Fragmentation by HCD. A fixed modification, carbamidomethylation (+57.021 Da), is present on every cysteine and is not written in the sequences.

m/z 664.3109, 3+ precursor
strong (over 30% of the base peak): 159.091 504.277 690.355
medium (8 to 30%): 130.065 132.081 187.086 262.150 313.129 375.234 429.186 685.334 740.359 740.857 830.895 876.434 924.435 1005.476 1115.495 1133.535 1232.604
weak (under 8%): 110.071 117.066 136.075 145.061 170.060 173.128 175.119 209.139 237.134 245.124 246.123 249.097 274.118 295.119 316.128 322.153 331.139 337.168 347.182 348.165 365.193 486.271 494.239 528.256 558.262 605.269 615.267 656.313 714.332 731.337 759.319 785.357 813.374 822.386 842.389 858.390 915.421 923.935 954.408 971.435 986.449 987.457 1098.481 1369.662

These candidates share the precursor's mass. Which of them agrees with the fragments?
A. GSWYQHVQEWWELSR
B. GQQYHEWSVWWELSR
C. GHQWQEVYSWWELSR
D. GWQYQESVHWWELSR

A
Count of matched b and y ions: 19 for A, 7 for B, 7 for C and 7 for D.

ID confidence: 0.99
Fragment assignments: 110.071 (H immonium), 117.066 (a2), 136.075 (Y immonium), 145.061 (b2), 159.091 (W immonium), 175.119 (y1), 209.139 (int(HV-CO)), 237.134 (int(HV)), 245.124 (y2-NH3), 246.123 (int(SW-CO)), 262.150 (y2), 274.118 (int(SW)), 313.129 (b3-H2O), 316.128 (int(EW)), 331.139 (b3), 337.168 (y5-NH3++), 365.193 (int(QHV)), 375.234 (y3), 429.186 (int(YQH)), 486.271 (y4-H2O), 494.239 (y7-H2O++), 504.277 (y4), 528.256 (int(YQHV)), 558.262 (y8-H2O++), 615.267 (int(WYQH)), 685.334 (y10++), 690.355 (y5), 740.359 (y11-H2O++), 740.857 (y11-NH3++), 759.319 (b6), 822.386 (y12-NH3++), 830.895 (y12++), 858.390 (b7), 876.434 (y6), 915.421 (y13-NH3++), 923.935 (y13++), 924.435 (y13++ 13C), 986.449 (b8), 1005.476 (y7), 1115.495 (b9), 1133.535 (y8), 1232.604 (y9), 1369.662 (y10)